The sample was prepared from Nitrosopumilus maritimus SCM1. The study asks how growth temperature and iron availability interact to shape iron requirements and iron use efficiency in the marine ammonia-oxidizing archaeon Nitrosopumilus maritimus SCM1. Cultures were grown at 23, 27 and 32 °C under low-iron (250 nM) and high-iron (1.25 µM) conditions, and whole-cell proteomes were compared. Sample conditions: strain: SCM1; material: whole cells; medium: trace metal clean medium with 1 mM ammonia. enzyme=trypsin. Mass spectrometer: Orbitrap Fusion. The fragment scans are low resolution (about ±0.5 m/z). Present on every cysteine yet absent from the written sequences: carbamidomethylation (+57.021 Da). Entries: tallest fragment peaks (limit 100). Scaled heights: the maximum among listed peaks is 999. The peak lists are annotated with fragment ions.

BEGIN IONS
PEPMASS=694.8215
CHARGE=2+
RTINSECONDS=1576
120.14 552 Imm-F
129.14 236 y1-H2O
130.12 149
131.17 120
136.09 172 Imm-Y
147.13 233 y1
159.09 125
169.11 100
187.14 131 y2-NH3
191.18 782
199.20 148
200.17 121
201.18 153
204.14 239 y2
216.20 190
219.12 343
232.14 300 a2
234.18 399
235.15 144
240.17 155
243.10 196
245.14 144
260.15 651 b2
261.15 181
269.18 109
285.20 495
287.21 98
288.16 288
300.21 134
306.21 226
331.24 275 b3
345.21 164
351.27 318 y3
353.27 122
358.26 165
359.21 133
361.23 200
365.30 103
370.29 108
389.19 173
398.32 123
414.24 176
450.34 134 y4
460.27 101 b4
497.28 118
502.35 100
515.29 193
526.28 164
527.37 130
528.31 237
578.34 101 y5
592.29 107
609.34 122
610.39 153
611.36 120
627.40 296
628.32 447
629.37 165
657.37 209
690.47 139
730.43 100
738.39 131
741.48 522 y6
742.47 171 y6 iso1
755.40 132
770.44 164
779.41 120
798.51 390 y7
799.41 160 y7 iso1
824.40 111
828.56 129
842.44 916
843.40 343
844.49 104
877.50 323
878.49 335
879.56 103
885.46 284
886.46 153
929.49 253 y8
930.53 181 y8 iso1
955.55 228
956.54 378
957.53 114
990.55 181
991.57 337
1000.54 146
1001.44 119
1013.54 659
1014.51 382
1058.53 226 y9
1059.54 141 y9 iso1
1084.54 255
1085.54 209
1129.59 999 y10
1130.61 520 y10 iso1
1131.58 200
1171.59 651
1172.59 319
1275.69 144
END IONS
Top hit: VCAEMGYQVFGK
Certainty: 99%
Close rivals: none
Modifications: only the fixed ones | Formula: C61H93N15O18S2 | Calculated monoisotopic mass: 1387.6264 Da | Share of listed intensity explained: 30% | Cleavages seen: 10 of 11 | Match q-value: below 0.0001 | Protein match: Pyruvate flavodoxin/ferredoxin oxidoreductase domain protein (Nmar_0413, A9A5B0) | Residues: 28-39 | Stretches of unproven order: V1-C2